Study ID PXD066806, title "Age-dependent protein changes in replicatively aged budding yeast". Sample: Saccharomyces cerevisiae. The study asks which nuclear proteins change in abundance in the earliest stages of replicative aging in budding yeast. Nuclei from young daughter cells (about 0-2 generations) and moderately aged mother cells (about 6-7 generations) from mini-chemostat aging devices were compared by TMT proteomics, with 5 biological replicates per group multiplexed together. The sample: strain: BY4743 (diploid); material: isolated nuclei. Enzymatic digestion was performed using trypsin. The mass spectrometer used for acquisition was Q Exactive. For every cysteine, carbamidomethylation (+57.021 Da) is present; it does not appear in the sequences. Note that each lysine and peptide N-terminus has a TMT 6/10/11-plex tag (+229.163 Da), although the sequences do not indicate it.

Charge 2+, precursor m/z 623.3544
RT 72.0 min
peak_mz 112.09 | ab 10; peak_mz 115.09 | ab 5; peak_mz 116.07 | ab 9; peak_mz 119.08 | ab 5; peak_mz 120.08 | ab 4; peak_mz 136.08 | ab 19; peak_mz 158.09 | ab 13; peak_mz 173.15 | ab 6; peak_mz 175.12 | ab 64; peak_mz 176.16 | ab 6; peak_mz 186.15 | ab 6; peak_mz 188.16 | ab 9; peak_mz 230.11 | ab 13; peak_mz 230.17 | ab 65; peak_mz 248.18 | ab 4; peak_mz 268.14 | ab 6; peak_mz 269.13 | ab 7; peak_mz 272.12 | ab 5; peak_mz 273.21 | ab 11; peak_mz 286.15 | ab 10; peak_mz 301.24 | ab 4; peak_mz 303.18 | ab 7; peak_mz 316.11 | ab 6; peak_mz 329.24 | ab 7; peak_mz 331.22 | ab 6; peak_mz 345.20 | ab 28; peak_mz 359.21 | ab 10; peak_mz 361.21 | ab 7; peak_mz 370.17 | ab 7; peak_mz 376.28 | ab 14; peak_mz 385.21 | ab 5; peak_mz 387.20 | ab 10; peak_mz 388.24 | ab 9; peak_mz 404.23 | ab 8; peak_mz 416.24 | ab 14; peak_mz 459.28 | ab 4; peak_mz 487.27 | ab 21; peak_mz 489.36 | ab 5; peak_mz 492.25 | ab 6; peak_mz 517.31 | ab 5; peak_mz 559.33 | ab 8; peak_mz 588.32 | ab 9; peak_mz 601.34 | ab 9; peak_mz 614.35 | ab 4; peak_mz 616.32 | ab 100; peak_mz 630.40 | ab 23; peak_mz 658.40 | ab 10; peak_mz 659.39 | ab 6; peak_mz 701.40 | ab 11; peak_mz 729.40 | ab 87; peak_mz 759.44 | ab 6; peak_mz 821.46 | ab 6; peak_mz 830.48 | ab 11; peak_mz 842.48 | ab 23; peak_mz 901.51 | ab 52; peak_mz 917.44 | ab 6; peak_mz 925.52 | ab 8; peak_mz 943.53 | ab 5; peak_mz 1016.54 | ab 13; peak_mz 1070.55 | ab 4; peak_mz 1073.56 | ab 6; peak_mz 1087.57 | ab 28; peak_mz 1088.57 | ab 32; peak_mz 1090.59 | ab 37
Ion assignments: 175.12: y1, 303.18: y2, 404.23: y3, 517.31: y4, 630.40: y5, 759.44: y6, 830.48: y7, 901.51: y8, 345.20: b1, 416.24: b2, 487.27: b3, 616.32: b4, 729.40: b5, 842.48: b6, 943.53: b7, 158.09: y1-NH3, 286.15: y2-NH3, 387.20: y3-NH3, 925.52: b7-H2O, 388.24: a2, 459.28: a3, 588.32: a4, 701.40: a5, 614.35: p-H2O++, 230.11: TQ internal, 272.12: AAE internal, 385.21: AAEL internal, 112.09: immonium R-NH3, 230.17: cleaved tag
Best match: DAAELITQR
Reliability: 0.99
PTMs: only the fixed ones | Molecular formula: C50[13C]4H93N14[15N]O18 | Theoretical neutral mass: 1244.6928 Da | Mass error: +1.2 ppm | Intensity explained: 66% | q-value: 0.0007 | Species: Saccharomyces cerevisiae | Residues whose order the peaks leave open: none